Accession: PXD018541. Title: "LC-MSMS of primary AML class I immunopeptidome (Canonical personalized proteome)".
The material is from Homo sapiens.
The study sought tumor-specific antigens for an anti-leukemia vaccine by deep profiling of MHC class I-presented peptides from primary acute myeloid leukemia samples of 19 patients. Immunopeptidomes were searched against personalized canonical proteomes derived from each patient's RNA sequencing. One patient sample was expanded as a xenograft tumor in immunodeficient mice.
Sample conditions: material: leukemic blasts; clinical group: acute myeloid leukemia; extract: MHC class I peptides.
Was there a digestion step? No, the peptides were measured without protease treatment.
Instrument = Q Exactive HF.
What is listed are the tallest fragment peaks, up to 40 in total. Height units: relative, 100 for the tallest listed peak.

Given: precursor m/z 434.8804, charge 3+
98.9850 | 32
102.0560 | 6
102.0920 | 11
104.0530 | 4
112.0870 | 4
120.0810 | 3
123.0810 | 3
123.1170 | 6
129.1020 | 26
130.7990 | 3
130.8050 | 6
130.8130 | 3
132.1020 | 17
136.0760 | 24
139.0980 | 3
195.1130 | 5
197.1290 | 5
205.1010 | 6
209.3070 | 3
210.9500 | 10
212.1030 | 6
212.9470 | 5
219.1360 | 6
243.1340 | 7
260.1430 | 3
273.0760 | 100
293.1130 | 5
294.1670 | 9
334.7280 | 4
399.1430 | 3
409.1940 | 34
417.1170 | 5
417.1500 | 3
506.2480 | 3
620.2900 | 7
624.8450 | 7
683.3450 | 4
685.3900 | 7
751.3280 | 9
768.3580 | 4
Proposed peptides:
#1 RHDPNMKYEL	99%
Molecular formula: C56H87N17O17S
Calculated mass: 1301.6187 Da
Error: +0.5 ppm
Explained intensity: 33%
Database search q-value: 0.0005
Protein: Pre-mRNA-processing-splicing factor 8 (PRPF8, Q6P2Q9)
Precursor neutral mass: 1301.619 Da
Order not shown by the fragments: R1-H2, K7-E9
Labelled peaks: 409.19 [b3] | 136.08 [immonium Y] | 132.10 [y1] | 751.33 [b6] | 294.17 [b2] | 243.13 [y2-18] | 620.29 [b5] | 205.10 [b3(2+)] | 102.06 [immonium E] | 112.09 [immonium R-17] | 683.35 [y5] | 104.05 [immonium M] | 506.25 [b4]